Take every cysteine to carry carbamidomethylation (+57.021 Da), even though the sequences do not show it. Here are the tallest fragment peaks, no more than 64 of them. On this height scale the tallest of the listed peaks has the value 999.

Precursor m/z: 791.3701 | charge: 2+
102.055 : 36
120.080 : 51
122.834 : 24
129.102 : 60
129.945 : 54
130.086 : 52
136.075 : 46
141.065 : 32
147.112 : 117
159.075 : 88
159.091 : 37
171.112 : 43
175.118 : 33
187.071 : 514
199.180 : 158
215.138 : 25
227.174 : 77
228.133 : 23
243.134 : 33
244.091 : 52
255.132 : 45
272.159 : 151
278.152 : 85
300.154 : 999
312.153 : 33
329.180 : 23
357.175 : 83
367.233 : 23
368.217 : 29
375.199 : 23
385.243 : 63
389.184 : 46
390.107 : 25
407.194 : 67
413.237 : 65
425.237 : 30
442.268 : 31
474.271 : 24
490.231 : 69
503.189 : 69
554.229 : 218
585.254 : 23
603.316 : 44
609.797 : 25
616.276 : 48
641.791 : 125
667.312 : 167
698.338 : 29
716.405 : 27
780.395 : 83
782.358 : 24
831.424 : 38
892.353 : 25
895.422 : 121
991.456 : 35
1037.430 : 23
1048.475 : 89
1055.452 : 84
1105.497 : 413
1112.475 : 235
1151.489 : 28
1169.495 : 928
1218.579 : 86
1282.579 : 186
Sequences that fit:
* GELLGGCDIIM[Oxidation]EMK - 0.99
Modified residues: oxidation on M11; Elemental formula: C65H112N16O23S3; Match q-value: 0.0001; From protein: Thioredoxin domain-containing protein (AXG93_17s1020, A0A176VHX6); Protein positions: 474-487; Protein's organism: Marchantia polymorpha
Explained peaks: 102.055 (Imm-E) | 129.102 (y1-18) | 130.086 (y1-17) | 147.112 (y1) | 159.075 (a2) | 171.112 (int. LG) | 187.071 (b2) | 199.180 (int. LL-28) | 215.138 (int. EL-28) | 227.174 (int. LL) | 228.133 (int. LGG) | 243.134 (int. EL) | 272.159 (a3) | 278.152 (y2) | 300.154 (b3) | 385.243 (a4) | 389.184 (y3-18) | 390.107 (int. GGCD) | 407.194 (y3) | 413.237 (b4) | 490.231 (y4-64) | 554.229 (y4) | 585.254 (y10^2) | 603.316 (y5-64) | 609.797 (y11-64^2) | 641.791 (y11^2) | 667.312 (y5) | 698.338 (y12^2) | 780.395 (y6) | 782.358 (precursor-18^2) | 831.424 (y7-64) | 895.422 (y7) | 991.456 (y8-64) | 1048.475 (y9-64) | 1055.452 (y8) | 1105.497 (y10-64) | 1112.475 (y9) | 1151.489 (y10-18) | 1169.495 (y10) | 1218.579 (y11-64) | 1282.579 (y11)

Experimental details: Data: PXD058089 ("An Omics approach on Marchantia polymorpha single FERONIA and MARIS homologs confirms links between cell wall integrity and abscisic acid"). Species of origin: Marchantia polymorpha. Experimental condition: run type: fraction series; material: thallus with rhizoids; pooled conditions: Tak-1, Tak-2, Mpfer-1, Mpmri-1; extract: strong cation exchange fractionation; fraction: SCX fraction 5. Digest: trypsin. Run on Q Exactive Plus, fragmented with HCD.